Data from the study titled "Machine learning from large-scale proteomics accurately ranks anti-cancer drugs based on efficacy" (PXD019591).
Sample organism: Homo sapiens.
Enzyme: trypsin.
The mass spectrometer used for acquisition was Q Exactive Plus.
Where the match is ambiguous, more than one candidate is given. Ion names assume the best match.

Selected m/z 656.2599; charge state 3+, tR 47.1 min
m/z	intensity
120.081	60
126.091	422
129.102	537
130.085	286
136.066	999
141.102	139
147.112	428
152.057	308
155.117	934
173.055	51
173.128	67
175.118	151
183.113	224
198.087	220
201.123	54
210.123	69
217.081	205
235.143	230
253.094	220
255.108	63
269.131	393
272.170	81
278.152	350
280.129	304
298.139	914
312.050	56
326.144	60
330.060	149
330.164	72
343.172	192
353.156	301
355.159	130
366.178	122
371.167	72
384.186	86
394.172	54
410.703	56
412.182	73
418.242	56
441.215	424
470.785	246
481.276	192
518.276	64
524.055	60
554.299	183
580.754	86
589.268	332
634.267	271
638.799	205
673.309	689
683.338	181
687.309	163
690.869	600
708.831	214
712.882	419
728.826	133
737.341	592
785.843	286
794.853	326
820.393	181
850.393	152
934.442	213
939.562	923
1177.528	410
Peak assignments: 298.139 b3-H3PO4 | 673.309 y11-H3PO4 2+ | 737.341 y13-H3PO4 2+ | 129.102 y1-H2O | 147.112 y1 | 441.215 y3 | 1177.528 y9 | 278.152 y2 | 589.268 y9 2+ | 794.853 y14-H3PO4 2+ | 130.085 y1-NH3 | 183.113 b2-H3PO4 | 253.094 a2 | 708.831 y12-H3PO4 2+ | 934.442 y7 | 638.799 y10 2+ | 554.299 y4 | 683.338 y5 | 820.393 y6 | 355.159 b4-H3PO4 | 580.754 y9-NH3 2+ | 410.703 y6 2+
Candidates:
- S(+79.97)LDGAS(+79.97)VNENHEIYMK (very high, 99%)
Modifications: phosphorylation on S1 and phosphorylation on S6
Error: -0.1 ppm
Explained intensity: 43%
Order taken from the database: S1-S6, N8-E9